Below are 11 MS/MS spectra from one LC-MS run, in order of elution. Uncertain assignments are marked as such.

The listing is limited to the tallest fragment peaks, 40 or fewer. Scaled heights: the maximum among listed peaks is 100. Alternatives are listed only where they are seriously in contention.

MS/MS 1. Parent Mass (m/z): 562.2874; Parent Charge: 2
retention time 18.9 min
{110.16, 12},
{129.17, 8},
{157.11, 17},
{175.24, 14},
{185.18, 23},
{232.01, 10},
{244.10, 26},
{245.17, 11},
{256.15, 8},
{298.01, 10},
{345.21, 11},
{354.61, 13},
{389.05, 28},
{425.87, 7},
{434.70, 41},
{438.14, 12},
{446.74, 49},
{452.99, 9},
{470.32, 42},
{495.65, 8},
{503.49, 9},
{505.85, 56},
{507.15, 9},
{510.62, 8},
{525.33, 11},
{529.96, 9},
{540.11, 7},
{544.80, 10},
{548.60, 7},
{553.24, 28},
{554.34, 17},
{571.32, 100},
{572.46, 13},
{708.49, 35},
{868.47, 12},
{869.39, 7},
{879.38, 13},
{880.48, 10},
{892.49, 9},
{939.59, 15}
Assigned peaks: 110.16 -> imm. H; 157.11 -> a_2 or y_1-18; 175.24 -> y_1; 185.18 -> b_2; 256.15 -> b_3; 345.21 -> y_3; 425.87 -> y_7-18^2+; 434.70 -> y_7^2+; 470.32 -> y_8^2+; 505.85 -> y_9^2+; 525.33 -> a_5; 571.32 -> y_5; 572.46 -> y_5 iso1; 708.49 -> y_6; 868.47 -> y_7; 869.39 -> y_7 iso1; 939.59 -> y_8
Ranked matches:
* LAAC(cam)HPEGLR, probability 0.99
Measured neutral mass: 1122.560 Da

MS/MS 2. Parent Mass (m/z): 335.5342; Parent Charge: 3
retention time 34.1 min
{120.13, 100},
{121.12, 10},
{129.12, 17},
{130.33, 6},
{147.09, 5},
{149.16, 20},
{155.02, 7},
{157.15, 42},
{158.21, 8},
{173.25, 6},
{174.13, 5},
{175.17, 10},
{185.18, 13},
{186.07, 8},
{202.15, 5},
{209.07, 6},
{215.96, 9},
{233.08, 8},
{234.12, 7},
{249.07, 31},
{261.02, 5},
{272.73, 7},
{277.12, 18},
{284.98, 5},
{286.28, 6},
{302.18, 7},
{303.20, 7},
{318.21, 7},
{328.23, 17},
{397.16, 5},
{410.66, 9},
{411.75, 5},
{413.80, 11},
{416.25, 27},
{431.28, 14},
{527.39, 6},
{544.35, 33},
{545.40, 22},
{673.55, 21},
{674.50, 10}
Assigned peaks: 120.13 -> imm. F; 129.12 -> y_1-18; 147.09 -> y_1; 157.15 -> a_2; 185.18 -> b_2; 272.73 -> y_4^2+; 286.28 -> y_2-17; 303.20 -> y_2; 328.23 -> y_5-18^2+; 410.66 -> y_6^2+; 431.28 -> y_3; 527.39 -> y_4-17; 544.35 -> y_4; 673.55 -> y_5; 674.50 -> y_5 iso1
Ranked matches:
* ALFEIQRK, probability 0.99
Measured neutral mass: 1003.581 Da

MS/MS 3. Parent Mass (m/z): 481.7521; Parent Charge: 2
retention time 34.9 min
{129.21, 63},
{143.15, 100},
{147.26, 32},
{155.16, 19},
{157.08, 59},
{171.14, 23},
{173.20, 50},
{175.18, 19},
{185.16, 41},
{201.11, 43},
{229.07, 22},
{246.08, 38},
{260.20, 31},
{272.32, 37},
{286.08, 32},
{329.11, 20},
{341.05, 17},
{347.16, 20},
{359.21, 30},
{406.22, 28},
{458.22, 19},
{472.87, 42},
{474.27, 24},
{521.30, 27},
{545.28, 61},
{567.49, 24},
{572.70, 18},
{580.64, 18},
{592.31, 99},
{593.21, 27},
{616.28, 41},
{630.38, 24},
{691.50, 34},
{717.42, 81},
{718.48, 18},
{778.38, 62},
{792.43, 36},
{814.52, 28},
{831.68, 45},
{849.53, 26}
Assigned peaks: 129.21 -> y_1-18; 147.26 -> y_1; 229.07 -> b_2-17; 246.08 -> b_2; 260.20 -> y_2; 329.11 -> b_3-18; 347.16 -> b_3; 359.21 -> y_3; 472.87 -> parent-18^2+; 474.27 -> y_4; 545.28 -> y_5; 616.28 -> y_6; 717.42 -> y_7; 718.48 -> y_7 iso1; 814.52 -> y_8-17; 831.68 -> y_8
Ranked matches:
* MNTAADVLK, probability 0.99
Protein: Glutamine synthetase (glnA, A0A1S1P5A7)
Measured neutral mass: 961.490 Da

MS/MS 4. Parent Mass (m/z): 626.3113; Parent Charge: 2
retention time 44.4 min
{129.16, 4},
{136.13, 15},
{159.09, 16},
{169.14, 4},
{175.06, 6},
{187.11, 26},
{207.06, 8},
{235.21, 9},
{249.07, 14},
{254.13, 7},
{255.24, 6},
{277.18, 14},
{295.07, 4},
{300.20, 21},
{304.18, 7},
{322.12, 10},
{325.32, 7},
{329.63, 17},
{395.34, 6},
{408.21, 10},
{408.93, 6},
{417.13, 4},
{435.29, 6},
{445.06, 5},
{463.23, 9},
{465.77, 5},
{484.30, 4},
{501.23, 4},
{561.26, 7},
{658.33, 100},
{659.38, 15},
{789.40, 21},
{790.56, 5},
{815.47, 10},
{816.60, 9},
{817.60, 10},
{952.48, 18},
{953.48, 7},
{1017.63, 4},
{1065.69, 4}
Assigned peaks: 136.13 -> imm. Y; 159.09 -> a_2; 169.14 -> b_2-18; 175.06 -> y_1; 187.11 -> b_2; 300.20 -> b_3; 329.63 -> y_6^2+; 395.34 -> y_7^2+; 417.13 -> y_3; 435.29 -> a_4; 463.23 -> b_4; 561.26 -> y_5; 658.33 -> y_6; 659.38 -> y_6 iso1; 789.40 -> y_7; 790.56 -> y_7 iso1; 952.48 -> y_8; 953.48 -> y_8 iso1
Ranked matches:
* SVLYMPGSNQR, probability 0.99
Protein: CoA ester lyase (BK022_19255, A0A1S1P2F1)
Measured neutral mass: 1250.608 Da

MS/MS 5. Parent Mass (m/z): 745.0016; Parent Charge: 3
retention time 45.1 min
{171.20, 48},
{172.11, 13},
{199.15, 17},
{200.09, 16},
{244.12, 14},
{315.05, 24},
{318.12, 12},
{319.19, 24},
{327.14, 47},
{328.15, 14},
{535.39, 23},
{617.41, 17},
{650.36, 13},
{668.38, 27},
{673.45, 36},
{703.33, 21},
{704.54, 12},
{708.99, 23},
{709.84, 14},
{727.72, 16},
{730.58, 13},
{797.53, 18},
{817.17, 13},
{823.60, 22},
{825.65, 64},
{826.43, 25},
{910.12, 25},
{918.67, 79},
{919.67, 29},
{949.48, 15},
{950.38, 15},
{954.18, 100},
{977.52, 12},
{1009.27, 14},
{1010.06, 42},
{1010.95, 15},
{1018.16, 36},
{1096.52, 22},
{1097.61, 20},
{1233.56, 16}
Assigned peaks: 171.20 -> a_2; 199.15 -> b_2; 244.12 -> y_2-18; 319.19 -> y_3; 327.14 -> b_3; 535.39 -> y_5; 617.41 -> y_11^2+; 650.36 -> y_6; 825.65 -> y_15^2+; 918.67 -> y_16^2+; 949.48 -> y_9; 954.18 -> y_17^2+; 977.52 -> b_18-18^2+; 1018.16 -> y_18^2+; 1096.52 -> y_10; 1233.56 -> y_11
Ranked matches:
* VVQAWGEETHFGNQDTDGSR, probability 0.99
Measured neutral mass: 2231.983 Da

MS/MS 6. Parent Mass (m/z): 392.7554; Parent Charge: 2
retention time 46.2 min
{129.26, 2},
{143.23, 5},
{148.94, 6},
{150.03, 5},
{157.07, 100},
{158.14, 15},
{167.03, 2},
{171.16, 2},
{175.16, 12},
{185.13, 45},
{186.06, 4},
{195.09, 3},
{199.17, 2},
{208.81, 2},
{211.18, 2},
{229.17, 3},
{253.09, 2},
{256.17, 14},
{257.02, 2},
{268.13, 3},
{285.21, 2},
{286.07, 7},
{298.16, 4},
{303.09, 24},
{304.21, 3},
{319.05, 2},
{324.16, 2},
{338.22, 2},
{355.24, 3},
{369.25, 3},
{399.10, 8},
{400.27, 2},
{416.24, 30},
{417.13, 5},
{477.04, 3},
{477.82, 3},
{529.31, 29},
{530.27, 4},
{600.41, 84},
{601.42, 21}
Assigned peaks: 157.07 -> a_2 or y_1-18; 167.03 -> b_2-18; 175.16 -> y_1; 185.13 -> b_2; 229.17 -> y_2-17; 256.17 -> b_3; 285.21 -> y_3-18; 303.09 -> y_3; 369.25 -> b_4; 416.24 -> y_4; 417.13 -> y_4 iso1; 529.31 -> y_5; 530.27 -> y_5 iso1; 600.41 -> y_6; 601.42 -> y_6 iso1
Ranked matches:
* AIALLGAR, probability 0.99
Measured neutral mass: 783.496 Da

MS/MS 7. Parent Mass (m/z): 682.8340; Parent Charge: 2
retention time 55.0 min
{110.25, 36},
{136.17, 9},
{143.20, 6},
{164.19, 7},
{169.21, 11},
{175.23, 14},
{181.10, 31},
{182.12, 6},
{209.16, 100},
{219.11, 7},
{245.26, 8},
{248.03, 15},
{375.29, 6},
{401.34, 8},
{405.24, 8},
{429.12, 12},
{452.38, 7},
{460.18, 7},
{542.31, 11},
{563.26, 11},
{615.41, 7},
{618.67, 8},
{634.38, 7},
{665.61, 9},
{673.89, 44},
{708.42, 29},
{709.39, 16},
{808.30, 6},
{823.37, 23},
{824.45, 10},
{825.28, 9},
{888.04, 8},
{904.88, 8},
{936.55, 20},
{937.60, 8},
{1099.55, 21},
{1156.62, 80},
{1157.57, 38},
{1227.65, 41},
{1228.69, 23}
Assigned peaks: 136.17 -> imm. Y; 175.23 -> y_1; 181.10 -> a_2; 209.16 -> b_2; 245.26 -> y_2-17; 248.03 -> b_3-18; 375.29 -> y_3; 401.34 -> a_4; 429.12 -> b_4; 542.31 -> b_5; 634.38 -> y_5-17; 673.89 -> parent-18^2+; 708.42 -> y_6; 709.39 -> y_6 iso1; 823.37 -> y_7; 824.45 -> y_7 iso1; 936.55 -> y_8; 937.60 -> y_8 iso1; 1099.55 -> y_9; 1156.62 -> y_10; 1157.57 -> y_10 iso1; 1227.65 -> y_11; 1228.69 -> y_11 iso1
Ranked matches:
* HAGYLDGFELSR, probability 0.99
Protein: Transcription termination/antitermination protein NusA (nusA, A0A2N9AQV6)
Measured neutral mass: 1363.653 Da

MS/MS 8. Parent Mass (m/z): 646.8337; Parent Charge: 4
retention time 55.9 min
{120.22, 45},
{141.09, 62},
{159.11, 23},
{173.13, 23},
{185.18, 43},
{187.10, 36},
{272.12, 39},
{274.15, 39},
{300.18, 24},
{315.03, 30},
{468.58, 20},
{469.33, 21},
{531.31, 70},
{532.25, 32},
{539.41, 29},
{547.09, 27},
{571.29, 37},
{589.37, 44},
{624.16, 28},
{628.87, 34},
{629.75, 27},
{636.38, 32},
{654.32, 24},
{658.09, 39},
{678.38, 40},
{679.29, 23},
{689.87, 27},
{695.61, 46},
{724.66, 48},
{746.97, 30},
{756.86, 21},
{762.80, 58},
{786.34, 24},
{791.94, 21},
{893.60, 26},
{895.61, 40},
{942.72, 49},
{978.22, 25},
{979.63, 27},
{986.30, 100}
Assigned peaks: 120.22 -> imm. F; 185.18 -> a_2; 272.12 -> a_3; 300.18 -> b_3; 468.58 -> b_9^2+ or y_8^2+; 531.31 -> y_4; 532.25 -> y_4 iso1; 636.38 -> b_19^3+; 678.38 -> y_5; 679.29 -> y_5 iso1; 724.66 -> b_14^2+ or y_20^3+; 762.80 -> y_21^3+; 895.61 -> b_18-18^2+
Ranked matches:
* VLSIQSHVAYGHVGNSSAVFPMQR, probability 0.60
Measured neutral mass: 2583.306 Da

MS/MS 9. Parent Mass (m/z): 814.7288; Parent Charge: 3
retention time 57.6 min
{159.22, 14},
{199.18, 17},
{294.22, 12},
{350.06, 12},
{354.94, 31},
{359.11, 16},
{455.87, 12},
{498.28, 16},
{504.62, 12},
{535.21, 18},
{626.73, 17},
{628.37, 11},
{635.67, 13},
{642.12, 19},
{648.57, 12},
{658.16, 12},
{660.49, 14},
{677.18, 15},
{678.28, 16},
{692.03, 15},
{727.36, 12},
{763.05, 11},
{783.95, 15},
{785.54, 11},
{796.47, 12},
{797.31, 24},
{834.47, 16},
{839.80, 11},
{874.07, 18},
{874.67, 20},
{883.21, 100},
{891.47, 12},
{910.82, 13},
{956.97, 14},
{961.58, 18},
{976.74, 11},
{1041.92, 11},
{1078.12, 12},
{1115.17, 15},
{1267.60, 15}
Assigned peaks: 350.06 -> b_3; 535.21 -> y_5; 678.28 -> b_7; 692.03 -> y_14^2+; 727.36 -> y_15^2+; 783.95 -> y_16^2+; 834.47 -> y_17^2+; 874.07 -> y_18-18^2+; 883.21 -> y_8 or y_18^2+; 1267.60 -> y_13
Ranked matches:
* FSDATGVPTIADGAANANPHGMSLK, probability 0.90
Measured neutral mass: 2441.165 Da

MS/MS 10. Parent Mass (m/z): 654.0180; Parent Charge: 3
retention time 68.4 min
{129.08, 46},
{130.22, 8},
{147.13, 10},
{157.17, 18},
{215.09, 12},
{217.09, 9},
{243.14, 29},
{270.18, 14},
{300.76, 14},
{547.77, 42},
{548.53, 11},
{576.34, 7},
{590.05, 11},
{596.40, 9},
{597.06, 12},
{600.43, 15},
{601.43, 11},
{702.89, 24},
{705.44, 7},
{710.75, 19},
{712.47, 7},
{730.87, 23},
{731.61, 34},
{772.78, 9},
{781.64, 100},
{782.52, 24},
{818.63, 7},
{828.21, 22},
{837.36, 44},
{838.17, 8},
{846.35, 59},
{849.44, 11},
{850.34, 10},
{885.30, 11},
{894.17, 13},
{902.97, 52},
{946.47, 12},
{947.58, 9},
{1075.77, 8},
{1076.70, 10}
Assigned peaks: 129.08 -> a_2 or y_1-18; 147.13 -> y_1; 157.17 -> b_2; 270.18 -> b_3; 576.34 -> y_5; 705.44 -> y_6; 730.87 -> y_14^2+; 781.64 -> y_15^2+; 818.63 -> y_7; 846.35 -> y_16^2+; 885.30 -> b_10; 902.97 -> y_17^2+; 946.47 -> y_8; 1075.77 -> y_9
Ranked matches:
* GVIETGGGTIEKIESWGVK, probability 0.99
Protein: Small ribosomal subunit protein bS6 (rpsF, A9W8G4)
Measured neutral mass: 1959.032 Da

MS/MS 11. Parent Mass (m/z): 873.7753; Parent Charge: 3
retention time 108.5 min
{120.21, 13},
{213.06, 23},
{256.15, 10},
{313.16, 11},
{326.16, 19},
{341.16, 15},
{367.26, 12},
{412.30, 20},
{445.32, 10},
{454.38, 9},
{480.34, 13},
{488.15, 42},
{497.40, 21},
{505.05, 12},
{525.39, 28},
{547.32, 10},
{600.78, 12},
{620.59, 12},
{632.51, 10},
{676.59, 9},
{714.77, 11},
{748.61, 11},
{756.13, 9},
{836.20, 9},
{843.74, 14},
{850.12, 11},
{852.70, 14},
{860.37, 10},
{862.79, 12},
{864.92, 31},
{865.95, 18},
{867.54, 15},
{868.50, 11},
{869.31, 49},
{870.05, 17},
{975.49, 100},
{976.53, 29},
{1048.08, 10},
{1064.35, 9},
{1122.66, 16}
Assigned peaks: 120.21 -> imm. F; 256.15 -> b_3; 412.30 -> y_4-18; 488.15 -> y_9^2+; 497.40 -> a_6; 525.39 -> b_6; 632.51 -> y_6; 860.37 -> y_8-18; 862.79 -> b_17-18^2+; 975.49 -> y_9; 976.53 -> y_9 iso1; 1048.08 -> y_19^2+; 1122.66 -> y_10
Ranked matches:
* LAALGVPAFAC(cam)TPDLFPDMMAAAIR, probability 0.60
Measured neutral mass: 2618.304 Da

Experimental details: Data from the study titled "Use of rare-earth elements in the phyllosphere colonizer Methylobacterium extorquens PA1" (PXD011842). Biological source: Methylorubrum extorquens PA1. Experimental condition: strain: PA1; material: bacterial cells. The proteins underwent trypsin digestion. Setup: Orbitrap Fusion, HCD. Low-resolution MS/MS; allow 0.5 m/z on fragment masses.